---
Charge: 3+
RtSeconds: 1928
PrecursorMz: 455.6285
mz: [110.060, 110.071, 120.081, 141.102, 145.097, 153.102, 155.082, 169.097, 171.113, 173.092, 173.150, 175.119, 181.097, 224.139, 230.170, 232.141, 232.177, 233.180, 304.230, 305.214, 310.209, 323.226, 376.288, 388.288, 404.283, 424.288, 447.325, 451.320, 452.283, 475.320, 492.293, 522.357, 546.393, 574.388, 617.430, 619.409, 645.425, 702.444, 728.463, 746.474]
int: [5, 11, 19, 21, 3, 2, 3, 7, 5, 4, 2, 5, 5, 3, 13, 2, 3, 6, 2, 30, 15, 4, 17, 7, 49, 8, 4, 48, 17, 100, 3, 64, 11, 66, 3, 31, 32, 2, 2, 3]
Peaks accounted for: y1 +K(tmtpro) = 451.320, y2 +A = 522.357, y3 +P = 619.409, y3++ = 310.209, b1 +(tmtpro)-V = 404.283, b2 +A = 475.320, b3 +V = 574.388, b4 +A = 645.425, b5 +T = 746.474, y4-H2O = 702.444, b5-H2O = 728.463, a1 = 376.288, a2 = 447.325, a3 = 546.393, a4 = 617.430, internal PA-CO = 141.102, internal AT-CO = 145.097, internal AT-H2O = 155.082, internal PA = 169.097, internal AV = 171.113, internal AT = 173.092, cleaved tag = 305.214
Possible peptides:
1. (tmtpro)-VAVATPAK(tmtpro): 99%
PTMs: a TMTpro tag on the N-terminus and a TMTpro tag on K8
Error: -3.5 ppm
Share of listed intensity explained: 81%
Cleavages seen: 7 of 7
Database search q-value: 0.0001
Source protein: Nucleolin (NCL, P19338)
Protein positions: 72-79
Protein's organism: Homo sapiens
Measured neutral mass: 1363.864 Da

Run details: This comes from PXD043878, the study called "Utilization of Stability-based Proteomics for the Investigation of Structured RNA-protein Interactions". The biological material was derived from Homo sapiens. Sample conditions: strain: LNCaP; material: nuclear lysate. Protease for the digest: trypsin. Instrument = Orbitrap Exploris 480; fragmentation = HCD.